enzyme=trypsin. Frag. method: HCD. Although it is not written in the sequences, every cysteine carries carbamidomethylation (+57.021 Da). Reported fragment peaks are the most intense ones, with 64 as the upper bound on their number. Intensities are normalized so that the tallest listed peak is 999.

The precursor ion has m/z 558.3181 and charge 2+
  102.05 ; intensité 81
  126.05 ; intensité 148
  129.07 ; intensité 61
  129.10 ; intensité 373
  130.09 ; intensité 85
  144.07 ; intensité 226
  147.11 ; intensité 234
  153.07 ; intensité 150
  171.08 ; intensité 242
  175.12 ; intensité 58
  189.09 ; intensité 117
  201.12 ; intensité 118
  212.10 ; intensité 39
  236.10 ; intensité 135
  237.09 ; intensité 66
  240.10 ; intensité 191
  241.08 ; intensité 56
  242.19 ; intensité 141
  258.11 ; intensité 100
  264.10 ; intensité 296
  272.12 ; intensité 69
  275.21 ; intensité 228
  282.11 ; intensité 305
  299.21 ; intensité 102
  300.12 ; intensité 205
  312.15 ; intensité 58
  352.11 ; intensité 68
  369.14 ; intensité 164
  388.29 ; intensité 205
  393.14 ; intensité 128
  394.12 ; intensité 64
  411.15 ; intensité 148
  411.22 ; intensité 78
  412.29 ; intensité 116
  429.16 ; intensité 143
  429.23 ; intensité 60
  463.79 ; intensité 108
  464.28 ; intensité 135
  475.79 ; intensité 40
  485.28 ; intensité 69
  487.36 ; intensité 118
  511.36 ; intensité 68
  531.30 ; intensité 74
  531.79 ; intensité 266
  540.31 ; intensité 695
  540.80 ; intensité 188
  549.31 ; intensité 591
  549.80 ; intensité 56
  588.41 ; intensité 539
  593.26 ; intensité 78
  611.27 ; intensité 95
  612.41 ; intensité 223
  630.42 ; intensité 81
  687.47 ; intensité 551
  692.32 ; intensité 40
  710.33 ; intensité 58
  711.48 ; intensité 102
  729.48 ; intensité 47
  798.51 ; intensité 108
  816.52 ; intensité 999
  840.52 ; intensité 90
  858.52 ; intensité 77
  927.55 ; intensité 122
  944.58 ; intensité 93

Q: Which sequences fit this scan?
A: [+42.0106]-EQEVTVLKK
How sure: almost certain
Alternative assignments: none

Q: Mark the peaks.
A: {"102.05": "E immonium", "129.10": "y1-H2O+", "130.09": "y1-NH3+", "144.07": "a1+", "147.11": "y1+", "201.12": "int VT", "240.10": "int QE-H2O", "242.19": "int LK", "258.11": "int QE", "272.12": "a2+", "275.21": "y2+", "282.11": "b2-H2O+", "300.12": "b2+", "388.29": "y3+", "411.15": "b3-H2O+", "429.16": "b3+", "463.79": "y8-H2O++", "464.28": "y8-NH3++", "487.36": "y4+", "549.31": "precursor-H2O++", "549.80": "precursor-NH3++", "588.41": "y5+", "611.27": "b5-H2O+", "687.47": "y6+", "710.33": "b6-H2O+", "798.51": "y7-H2O+", "816.52": "y7+", "927.55": "y8-NH3+", "944.58": "y8+"}

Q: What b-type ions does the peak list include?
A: b2 and b3.